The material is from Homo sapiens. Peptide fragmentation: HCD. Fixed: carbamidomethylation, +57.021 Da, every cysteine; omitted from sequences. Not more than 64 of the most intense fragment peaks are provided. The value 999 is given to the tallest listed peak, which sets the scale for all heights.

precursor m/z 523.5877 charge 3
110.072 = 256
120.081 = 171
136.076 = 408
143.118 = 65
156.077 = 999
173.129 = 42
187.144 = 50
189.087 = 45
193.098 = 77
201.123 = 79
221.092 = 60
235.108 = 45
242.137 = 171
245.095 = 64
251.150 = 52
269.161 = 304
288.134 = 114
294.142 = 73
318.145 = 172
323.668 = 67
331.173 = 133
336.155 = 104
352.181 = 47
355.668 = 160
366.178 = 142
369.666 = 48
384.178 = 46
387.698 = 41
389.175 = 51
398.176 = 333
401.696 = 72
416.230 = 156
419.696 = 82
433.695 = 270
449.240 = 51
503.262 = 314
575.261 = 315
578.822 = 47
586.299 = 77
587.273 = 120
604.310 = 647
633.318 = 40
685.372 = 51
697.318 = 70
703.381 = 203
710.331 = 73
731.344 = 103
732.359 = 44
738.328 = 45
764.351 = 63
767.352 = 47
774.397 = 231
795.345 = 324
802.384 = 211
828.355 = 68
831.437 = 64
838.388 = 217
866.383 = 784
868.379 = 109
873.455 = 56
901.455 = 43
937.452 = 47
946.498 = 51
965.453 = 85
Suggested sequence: SSRPM[+15.9949]YGAVTSFLH
Confidence in the match: 0.99
Modifications: oxidation on M5
Molecular formula: C69H105N19O21S
Calculated mass: 1567.7453 Da
Error: -2.6 ppm
Bond coverage: 10 of 13
Protein match: F-box only protein 4 (FBXO4, Q9UKT5)
Residues: 156-169
Taxon: Homo sapiens
Order not shown by the fragments: S1-R3, P4-M5
Assignments: 156.077 y1 | 866.383 b8 | 604.310 y5 | 136.076 imm(Y) | 398.176 b7++ | 795.345 b7 | 575.261 b5 | 503.262 y4 | 269.161 y2 | 433.695 b8++ | 110.072 imm(H) | 838.388 a8 | 802.384 b8-CH4SO | 703.381 y6 | 318.145 internal TSF-H2O | 120.081 imm(F) | 416.230 y3 | 331.173 b3 | 288.134 b5++ | 336.155 internal TSF | 731.344 b7-CH4SO | 965.453 b9 | 201.123 internal VT | 193.098 internal YG-CO | 586.299 y5-H2O | 710.331 a6 | 245.095 internal PM[+15.9949] | 831.437 y8 | 221.092 internal YG | 251.150 y2-H2O | 389.175 b7-H2O++ | 449.240 internal TSFL | 685.372 y6-H2O | 369.666 b6++ | 937.452 a9 | 767.352 a7 | 738.328 b6 | 189.087 internal TS | 235.108 internal SF | 732.359 y13-H2O++ | 901.455 b9-CH4SO | 173.129 internal VT-CO